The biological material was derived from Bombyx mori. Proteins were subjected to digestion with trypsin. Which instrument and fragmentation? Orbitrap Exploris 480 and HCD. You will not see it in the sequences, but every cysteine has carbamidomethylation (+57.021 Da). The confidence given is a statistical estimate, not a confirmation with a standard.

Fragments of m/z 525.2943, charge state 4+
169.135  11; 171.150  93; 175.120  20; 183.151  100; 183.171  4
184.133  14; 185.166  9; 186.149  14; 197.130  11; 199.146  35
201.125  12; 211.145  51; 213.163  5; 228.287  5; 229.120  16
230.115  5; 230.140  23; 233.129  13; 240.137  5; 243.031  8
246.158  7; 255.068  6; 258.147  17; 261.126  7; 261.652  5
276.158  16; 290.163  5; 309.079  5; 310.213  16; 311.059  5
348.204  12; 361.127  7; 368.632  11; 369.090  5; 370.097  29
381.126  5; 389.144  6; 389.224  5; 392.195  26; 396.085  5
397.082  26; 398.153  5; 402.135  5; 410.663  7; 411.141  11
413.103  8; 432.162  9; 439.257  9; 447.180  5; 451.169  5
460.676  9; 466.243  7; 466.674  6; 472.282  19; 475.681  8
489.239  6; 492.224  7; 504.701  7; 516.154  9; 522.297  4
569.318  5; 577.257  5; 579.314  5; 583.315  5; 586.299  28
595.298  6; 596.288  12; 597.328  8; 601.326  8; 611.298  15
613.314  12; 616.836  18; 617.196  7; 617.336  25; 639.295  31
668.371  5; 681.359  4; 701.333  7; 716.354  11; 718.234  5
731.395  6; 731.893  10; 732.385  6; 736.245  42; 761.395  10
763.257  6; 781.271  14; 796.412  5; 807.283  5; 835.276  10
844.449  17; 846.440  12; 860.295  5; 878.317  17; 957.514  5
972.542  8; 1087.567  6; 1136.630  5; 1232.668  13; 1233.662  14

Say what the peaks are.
[(276.158, "y2 +EK"), (472.282, "y4 +PV"), (601.326, "y5 +E"), (716.354, "y6 +D"), (844.449, "y7 +K"), (972.542, "y8 +K"), (1232.668, "y10 +PY"), (616.836, "y10(2+)"), (731.395, "y13(2+) +TGA"), (199.146, "b2 +VV"), (258.147, "y2-18"), (583.315, "y5-18"), (171.150, "a2"), (230.115, "int. TGA"), (310.213, "int. VPI"), (389.224, "int. PYK"), (439.257, "int. PIVE"), (597.328, "int. PIVETG"), (761.395, "int. PYKKDE"), (617.336, "y10(2+) M+1"), (731.893, "y13(2+) M+1"), (1233.662, "y10 M+1")]

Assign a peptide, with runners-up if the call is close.
1. VVPIVETGAPYKKDEPVEK | 99%

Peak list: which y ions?
y2, y4, y5, y6, y7, y8, y10 and y13.